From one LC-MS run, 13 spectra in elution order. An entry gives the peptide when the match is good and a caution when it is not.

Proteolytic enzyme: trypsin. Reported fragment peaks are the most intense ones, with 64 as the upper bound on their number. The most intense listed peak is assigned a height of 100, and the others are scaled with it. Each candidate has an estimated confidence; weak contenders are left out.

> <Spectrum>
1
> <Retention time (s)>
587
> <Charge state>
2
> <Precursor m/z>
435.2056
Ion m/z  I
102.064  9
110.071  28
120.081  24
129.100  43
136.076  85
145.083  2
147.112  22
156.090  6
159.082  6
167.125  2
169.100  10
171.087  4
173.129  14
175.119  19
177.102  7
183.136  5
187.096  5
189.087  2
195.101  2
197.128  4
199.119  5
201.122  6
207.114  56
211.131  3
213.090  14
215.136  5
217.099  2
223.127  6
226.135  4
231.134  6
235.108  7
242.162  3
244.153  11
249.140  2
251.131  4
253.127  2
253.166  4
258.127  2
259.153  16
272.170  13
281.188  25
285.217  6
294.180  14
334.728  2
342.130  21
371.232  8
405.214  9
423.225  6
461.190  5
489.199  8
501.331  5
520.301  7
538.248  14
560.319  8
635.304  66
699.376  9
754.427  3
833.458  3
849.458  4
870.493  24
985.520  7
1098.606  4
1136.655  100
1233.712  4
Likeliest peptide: AYPDEFK 98%
Modifications: none
Formula: C41H56N8O13
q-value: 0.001
Precursor neutral mass: 868.397 Da
Annotated peaks: 147.112 -> y1 +K; 294.180 -> y2 +F; 423.225 -> y3 +E; 538.248 -> y4 +D; 635.304 -> y5 +P; 235.108 -> b2 +AY; 405.214 -> y3-18; 217.099 -> b2-18; 207.114 -> a2; 342.130 -> PDE internal; 489.199 -> PDEF internal; 120.081 -> imm F; 136.076 -> imm Y

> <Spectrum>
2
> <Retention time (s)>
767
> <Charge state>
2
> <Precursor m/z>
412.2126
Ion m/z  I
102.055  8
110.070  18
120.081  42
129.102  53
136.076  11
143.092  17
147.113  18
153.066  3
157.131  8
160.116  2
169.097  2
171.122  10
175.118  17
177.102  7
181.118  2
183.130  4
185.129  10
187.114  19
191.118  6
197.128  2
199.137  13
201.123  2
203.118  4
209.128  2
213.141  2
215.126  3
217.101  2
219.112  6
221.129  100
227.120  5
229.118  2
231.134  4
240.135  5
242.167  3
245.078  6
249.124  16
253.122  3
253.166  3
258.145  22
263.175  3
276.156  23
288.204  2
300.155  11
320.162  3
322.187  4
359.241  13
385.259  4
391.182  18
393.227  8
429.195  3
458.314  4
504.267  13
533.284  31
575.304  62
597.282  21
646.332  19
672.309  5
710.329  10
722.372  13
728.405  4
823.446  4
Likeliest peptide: TFADIEK 95%
Modifications: none
Formula: C37H58N8O13
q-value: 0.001
Precursor neutral mass: 822.411 Da
Annotated peaks: 147.113 -> y1 +K; 276.156 -> y2 +E; 504.267 -> y4 +DI; 575.304 -> y5 +A; 722.372 -> y6 +F; 249.124 -> b2 +TF; 320.162 -> b3 +A; 129.102 -> y1-18; 258.145 -> y2-18; 221.129 -> a2; 191.118 -> FA-28 internal; 201.123 -> DI-28 internal; 219.112 -> FA internal; 229.118 -> DI internal; 300.155 -> ADI internal; 102.055 -> imm E; 120.081 -> imm F

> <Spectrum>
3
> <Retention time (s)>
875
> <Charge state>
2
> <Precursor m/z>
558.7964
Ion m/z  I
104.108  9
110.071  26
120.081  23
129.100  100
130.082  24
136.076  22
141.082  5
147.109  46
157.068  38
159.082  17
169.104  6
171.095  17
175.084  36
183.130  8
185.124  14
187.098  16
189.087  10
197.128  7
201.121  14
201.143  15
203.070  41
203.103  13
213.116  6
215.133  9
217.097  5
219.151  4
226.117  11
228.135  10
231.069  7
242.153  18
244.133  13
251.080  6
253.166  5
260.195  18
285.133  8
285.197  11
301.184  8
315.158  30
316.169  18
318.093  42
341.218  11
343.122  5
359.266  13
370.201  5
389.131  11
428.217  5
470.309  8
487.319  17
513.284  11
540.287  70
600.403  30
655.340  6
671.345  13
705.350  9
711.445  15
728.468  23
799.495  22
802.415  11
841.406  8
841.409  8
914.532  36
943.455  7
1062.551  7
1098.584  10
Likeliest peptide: SDDAQIQVIK 99%
Modifications: none
Formula: C47H81N13O18
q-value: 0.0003
Precursor neutral mass: 1115.578 Da
Annotated peaks: 260.195 -> y2 +IK; 359.266 -> y3 +V; 487.319 -> y4 +Q; 600.403 -> y5 +I; 728.468 -> y6 +Q; 799.495 -> y7 +A; 914.532 -> y8 +D; 203.070 -> b2 +SD; 318.093 -> b3 +D; 389.131 -> b4 +A; 711.445 -> y6-17; 341.218 -> IQV internal; 428.217 -> DAQI internal

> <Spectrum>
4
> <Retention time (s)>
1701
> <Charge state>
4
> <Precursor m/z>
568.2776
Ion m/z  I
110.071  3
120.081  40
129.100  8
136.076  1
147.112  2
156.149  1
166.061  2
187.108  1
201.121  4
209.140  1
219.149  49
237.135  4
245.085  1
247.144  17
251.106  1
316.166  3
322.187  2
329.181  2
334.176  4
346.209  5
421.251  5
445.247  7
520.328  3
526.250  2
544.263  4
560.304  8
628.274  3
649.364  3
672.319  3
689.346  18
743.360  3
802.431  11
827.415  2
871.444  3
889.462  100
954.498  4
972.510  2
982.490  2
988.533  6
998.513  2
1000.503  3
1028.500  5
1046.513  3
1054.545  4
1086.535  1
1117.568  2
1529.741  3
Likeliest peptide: VHFEDLDEAKHDGQEVVFR 90%
Modifications: none
Formula: C100H148N28O33
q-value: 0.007
Precursor neutral mass: 2269.081 Da
Annotated peaks: 322.187 -> y2 +FR; 421.251 -> y3 +V; 520.328 -> y4 +V; 649.364 -> y5 +E; 1086.535 -> y9; 1529.741 -> y13; 237.135 -> b2 +VH; 628.274 -> b5 +FED; 209.140 -> a2; 110.071 -> imm H; 120.081 -> imm F
Likely co-fragmented peptide: FVSLEDVQAK/2 at m/z 568.30, with 147.112 -> y1; 247.144 -> b2; 334.176 -> b3; 346.209 -> y3; 560.304 -> y5; 689.346 -> y6; 802.431 -> y7; 889.462 -> y8; 988.533 -> y9

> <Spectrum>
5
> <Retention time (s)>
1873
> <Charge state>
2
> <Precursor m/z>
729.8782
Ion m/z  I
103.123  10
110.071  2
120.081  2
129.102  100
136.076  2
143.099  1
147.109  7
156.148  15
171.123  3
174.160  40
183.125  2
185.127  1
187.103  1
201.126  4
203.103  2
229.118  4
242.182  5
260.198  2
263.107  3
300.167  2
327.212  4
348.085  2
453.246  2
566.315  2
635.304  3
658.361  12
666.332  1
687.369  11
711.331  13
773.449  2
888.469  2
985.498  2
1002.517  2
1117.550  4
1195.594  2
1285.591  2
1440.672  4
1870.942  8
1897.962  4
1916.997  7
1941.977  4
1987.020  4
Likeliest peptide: LDLDNDTNNAIIK 90%
Modifications: none
Formula: C61H103N17O24
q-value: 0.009
Precursor neutral mass: 1457.742 Da
Annotated peaks: 260.198 -> y2 +IK; 773.449 -> y7; 888.469 -> y8 +D; 1002.517 -> y9 +N; 1117.550 -> y10 +D; 229.118 -> b2 +LD; 129.102 -> y1-18; 985.498 -> y9-17; 201.126 -> a2

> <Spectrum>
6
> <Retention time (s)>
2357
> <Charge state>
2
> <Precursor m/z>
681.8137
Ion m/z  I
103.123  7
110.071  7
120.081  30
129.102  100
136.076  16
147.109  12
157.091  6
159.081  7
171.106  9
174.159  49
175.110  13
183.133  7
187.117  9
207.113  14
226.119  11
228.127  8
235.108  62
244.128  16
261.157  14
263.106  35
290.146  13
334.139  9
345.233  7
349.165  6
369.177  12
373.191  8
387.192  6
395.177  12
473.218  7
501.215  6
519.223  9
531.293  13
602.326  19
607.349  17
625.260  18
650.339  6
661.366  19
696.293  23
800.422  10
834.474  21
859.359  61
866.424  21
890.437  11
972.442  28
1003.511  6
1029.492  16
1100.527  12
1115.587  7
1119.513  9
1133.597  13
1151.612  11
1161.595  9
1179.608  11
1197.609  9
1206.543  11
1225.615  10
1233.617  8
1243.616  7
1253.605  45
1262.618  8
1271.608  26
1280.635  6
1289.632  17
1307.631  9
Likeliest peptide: DFAYSEEFINK 99%
Modifications: none
Formula: C63H87N13O21
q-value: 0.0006
Precursor neutral mass: 1361.613 Da
Annotated peaks: 261.157 -> y2 +NK; 650.339 -> y5 +EFI; 866.424 -> y7 +SE; 1029.492 -> y8 +Y; 1100.527 -> y9 +A; 263.106 -> b2 +DF; 334.139 -> b3 +A; 129.102 -> y1-18; 244.128 -> y2-17; 235.108 -> a2; 120.081 -> imm F; 136.076 -> imm Y

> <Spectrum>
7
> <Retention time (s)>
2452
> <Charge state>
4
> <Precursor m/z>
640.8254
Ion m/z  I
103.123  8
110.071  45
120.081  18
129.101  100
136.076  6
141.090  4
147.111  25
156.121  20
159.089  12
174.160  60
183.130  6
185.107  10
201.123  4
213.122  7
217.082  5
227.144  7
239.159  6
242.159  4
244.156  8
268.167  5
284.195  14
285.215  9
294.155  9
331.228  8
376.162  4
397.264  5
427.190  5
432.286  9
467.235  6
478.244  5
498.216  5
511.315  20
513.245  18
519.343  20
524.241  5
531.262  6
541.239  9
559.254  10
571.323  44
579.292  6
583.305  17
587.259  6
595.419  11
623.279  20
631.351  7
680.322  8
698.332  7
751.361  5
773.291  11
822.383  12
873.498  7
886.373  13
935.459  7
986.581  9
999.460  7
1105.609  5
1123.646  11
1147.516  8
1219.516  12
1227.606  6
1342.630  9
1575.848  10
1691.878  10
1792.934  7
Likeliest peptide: VGHM(+15.99)GISATDDSLHHIDNVLTAIK 90%
Modifications: oxidation on M4
Formula: C109H178N32O37S
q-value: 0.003
Precursor neutral mass: 2559.272 Da
Annotated peaks: 147.111 -> y1 +K; 331.228 -> y3 +AI; 432.286 -> y4 +T; 873.498 -> y8; 986.581 -> y9 +I; 1123.646 -> y10 +H; 1575.848 -> y14; 294.155 -> b3 +VGH; 498.216 -> b5 +M(+15.99)G; 698.332 -> b7 +IS; 680.322 -> b7-18; 751.361 -> b8-18; 999.460 -> b19-18^2; 129.101 -> a2; 110.071 -> imm H

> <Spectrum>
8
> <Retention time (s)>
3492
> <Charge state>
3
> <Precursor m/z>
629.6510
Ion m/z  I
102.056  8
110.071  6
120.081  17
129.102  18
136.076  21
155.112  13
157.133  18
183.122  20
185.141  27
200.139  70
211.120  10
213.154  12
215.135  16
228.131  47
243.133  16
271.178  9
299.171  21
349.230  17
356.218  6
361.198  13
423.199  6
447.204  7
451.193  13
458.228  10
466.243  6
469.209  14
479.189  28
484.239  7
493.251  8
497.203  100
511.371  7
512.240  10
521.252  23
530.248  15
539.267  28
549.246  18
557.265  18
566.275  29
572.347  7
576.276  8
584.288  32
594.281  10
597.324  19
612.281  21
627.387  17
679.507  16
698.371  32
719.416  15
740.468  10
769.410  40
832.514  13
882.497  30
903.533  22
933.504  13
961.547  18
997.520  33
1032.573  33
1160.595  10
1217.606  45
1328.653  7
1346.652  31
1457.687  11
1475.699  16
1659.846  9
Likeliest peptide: NLALEEGYDLATHVWR 99%
Modifications: none
Formula: C85H127N23O26
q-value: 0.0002
Precursor neutral mass: 1885.931 Da
Annotated peaks: 361.198 -> y2 +WR; 597.324 -> y4 +HV; 698.371 -> y5 +T; 769.410 -> y6 +A; 882.497 -> y7 +L; 997.520 -> y8 +D; 1160.595 -> y9 +Y; 1217.606 -> y10 +G; 1346.652 -> y11 +E; 1475.699 -> y12 +E; 228.131 -> b2 +NL; 299.171 -> b3 +A; 1328.653 -> y11-18; 1457.687 -> y12-18; 200.139 -> a2; 271.178 -> a3; 102.056 -> imm E; 110.071 -> imm H; 136.076 -> imm Y

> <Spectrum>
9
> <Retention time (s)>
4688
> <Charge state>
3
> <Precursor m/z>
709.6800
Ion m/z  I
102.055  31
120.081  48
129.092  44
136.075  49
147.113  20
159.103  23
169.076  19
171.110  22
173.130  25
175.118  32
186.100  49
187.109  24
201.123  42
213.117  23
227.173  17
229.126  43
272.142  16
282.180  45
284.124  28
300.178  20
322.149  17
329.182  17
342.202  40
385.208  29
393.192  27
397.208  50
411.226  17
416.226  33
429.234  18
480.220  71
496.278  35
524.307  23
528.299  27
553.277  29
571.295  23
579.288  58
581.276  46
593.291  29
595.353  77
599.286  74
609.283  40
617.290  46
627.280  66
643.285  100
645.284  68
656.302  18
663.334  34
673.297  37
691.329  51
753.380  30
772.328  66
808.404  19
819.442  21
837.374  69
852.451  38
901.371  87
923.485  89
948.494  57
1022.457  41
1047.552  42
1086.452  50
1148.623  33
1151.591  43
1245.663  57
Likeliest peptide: VSILDILDTAGQEEYSAM(+15.99)R 99%
Modifications: oxidation on M18
Formula: C90H147N23O34S
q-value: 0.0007
Precursor neutral mass: 2126.018 Da
Annotated peaks: 175.118 -> y1 +R; 322.149 -> y2 +M(+15.99); 393.192 -> y3 +A; 480.220 -> y4 +S; 643.285 -> y5 +Y; 772.328 -> y6 +E; 901.371 -> y7 +E; 1086.452 -> y9 +GQ; 187.109 -> b2 +VS; 528.299 -> b5 +ILD; 416.226 -> y4-64; 579.288 -> y5-64; 837.374 -> y7-64; 1022.457 -> y9-64; 282.180 -> b3-18; 342.202 -> ILD internal; 429.234 -> SILD internal; 102.055 -> imm E; 136.075 -> imm Y

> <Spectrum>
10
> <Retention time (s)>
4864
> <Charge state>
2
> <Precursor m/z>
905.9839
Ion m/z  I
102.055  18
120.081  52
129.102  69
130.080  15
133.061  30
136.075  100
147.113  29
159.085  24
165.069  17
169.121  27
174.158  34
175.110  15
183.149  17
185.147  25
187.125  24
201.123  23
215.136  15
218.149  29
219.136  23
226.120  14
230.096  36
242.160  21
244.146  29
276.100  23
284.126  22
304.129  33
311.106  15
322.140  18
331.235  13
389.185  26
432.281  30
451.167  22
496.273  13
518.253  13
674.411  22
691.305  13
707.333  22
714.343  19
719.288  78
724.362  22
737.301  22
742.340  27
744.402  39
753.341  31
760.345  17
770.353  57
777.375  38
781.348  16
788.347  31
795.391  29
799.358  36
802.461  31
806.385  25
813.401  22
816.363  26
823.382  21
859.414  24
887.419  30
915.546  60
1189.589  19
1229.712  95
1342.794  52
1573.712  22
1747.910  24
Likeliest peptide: GTYM(+15.99)LSNLLQELTIAK 50%; GTYM(+15.99)LSNLLQELTLAK 50%
Precursor neutral mass: 1809.953 Da
Annotated peaks for the first candidate: 147.113 -> y1 +K; 218.149 -> y2 +A; 331.235 -> y3 +I; 432.281 -> y4 +T; 674.411 -> y6 +EL; 802.461 -> y7 +Q; 915.546 -> y8 +L; 1229.712 -> y11 +SNL; 1342.794 -> y12 +L; 322.140 -> b3 +GTY; 129.102 -> y1-18; 201.123 -> y2-17; 304.129 -> b3-18; 451.167 -> b4-18; 102.055 -> imm E; 136.075 -> imm Y

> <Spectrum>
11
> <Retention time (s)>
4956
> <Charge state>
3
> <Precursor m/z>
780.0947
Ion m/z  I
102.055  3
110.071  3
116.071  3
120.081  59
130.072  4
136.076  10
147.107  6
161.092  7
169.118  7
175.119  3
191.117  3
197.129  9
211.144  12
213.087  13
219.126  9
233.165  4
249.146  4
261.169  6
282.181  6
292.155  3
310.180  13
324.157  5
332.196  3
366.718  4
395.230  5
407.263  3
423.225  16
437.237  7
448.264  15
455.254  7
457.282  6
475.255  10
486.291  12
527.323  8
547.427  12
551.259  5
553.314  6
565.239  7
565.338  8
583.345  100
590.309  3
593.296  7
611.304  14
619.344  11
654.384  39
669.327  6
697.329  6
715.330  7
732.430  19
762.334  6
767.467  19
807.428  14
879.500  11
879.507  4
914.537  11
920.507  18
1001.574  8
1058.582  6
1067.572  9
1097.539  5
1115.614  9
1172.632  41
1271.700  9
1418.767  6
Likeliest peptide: TSPDPIPVIFVGGGSFIAPPELK 99%
Modifications: none
Formula: C111H172N24O31
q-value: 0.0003
Precursor neutral mass: 2337.262 Da
Annotated peaks: 486.291 -> y4; 583.345 -> y5 +P; 654.384 -> y6 +A; 767.467 -> y7 +I; 914.537 -> y8 +F; 1001.574 -> y9 +S; 1058.582 -> y10 +G; 1115.614 -> y11 +G; 1172.632 -> y12 +G; 1271.700 -> y13 +V; 1418.767 -> y14 +F; 611.304 -> b6; 807.428 -> b8 +PV; 920.507 -> b9 +I; 1067.572 -> b10 +F; 565.338 -> y5-18; 593.296 -> b6-18; 161.092 -> a2; 197.129 -> PV internal; 211.144 -> PI internal; 213.087 -> PD internal; 282.181 -> IAP internal; 324.157 -> PPE internal; 332.196 -> FIA internal; 407.263 -> PIPV internal; 423.225 -> PDPI internal; 437.237 -> PPEL internal; 457.282 -> PVIF internal; 619.344 -> PDPIPV internal; 102.055 -> imm E; 120.081 -> imm F

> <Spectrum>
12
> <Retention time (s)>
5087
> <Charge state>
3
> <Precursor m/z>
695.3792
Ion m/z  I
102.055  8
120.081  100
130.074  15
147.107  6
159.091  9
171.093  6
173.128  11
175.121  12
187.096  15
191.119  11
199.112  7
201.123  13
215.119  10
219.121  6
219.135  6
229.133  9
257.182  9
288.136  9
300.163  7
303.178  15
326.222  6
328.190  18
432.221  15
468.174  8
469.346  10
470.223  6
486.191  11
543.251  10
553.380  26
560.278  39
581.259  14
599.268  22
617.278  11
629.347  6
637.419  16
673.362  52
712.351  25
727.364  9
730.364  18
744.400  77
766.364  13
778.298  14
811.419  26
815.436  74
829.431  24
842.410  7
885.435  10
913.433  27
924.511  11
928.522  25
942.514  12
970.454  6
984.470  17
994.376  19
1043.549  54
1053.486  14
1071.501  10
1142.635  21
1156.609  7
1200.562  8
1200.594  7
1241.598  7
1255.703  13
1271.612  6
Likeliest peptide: ESGETILVLVDLAALQEQR 99%
Modifications: none
Formula: C90H154N24O32
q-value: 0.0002
Precursor neutral mass: 2083.116 Da
Annotated peaks: 175.121 -> y1 +R; 303.178 -> y2 +Q; 432.221 -> y3 +E; 560.278 -> y4 +Q; 673.362 -> y5 +L; 744.400 -> y6 +A; 815.436 -> y7 +A; 928.522 -> y8 +L; 1043.549 -> y9 +D; 1255.703 -> y11 +LV; 617.278 -> b6; 730.364 -> b7 +L; 829.431 -> b8 +V; 942.514 -> b9 +L; 1156.609 -> b11 +VD; 543.251 -> y4-17; 599.268 -> b6-18; 712.351 -> b7-18; 811.419 -> b8-18; 924.511 -> b9-18; 102.055 -> a1

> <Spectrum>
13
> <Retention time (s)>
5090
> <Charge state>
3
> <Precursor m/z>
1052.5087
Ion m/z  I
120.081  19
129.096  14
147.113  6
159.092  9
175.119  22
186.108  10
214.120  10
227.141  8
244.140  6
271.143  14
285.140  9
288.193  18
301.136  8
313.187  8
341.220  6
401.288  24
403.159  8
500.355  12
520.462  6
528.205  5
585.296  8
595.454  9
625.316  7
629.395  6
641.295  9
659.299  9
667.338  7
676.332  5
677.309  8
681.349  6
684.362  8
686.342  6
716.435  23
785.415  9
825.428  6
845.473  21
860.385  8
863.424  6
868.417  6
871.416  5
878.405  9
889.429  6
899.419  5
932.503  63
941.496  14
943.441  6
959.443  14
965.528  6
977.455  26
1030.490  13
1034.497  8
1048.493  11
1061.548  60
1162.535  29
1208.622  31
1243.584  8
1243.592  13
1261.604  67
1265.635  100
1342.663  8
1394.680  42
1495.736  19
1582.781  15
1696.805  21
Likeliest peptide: SGSSSASLSNVANVVVNSTEGFESESEVLLR 90%
Modifications: none
Formula: C131H215N37O53
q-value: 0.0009
Precursor neutral mass: 3154.504 Da
Annotated peaks: 175.119 -> y1 +R; 401.288 -> y3 +LL; 500.355 -> y4 +V; 629.395 -> y5 +E; 716.435 -> y6 +S; 845.473 -> y7 +E; 932.503 -> y8 +S; 1061.548 -> y9 +E; 1208.622 -> y10 +F; 1265.635 -> y11 +G; 1394.680 -> y12 +E; 1495.736 -> y13 +T; 1696.805 -> y15 +NS; 677.309 -> b8; 977.455 -> b11 +SNV; 1048.493 -> b12 +A; 1162.535 -> b13 +N; 1261.604 -> b14 +V; 889.429 -> y16-18^2; 659.299 -> b8-18; 959.443 -> b11-18; 1030.490 -> b12-18; 1243.592 -> b14-18; 1342.663 -> b15-18; 214.120 -> NV internal; 313.187 -> NVV internal; 120.081 -> imm F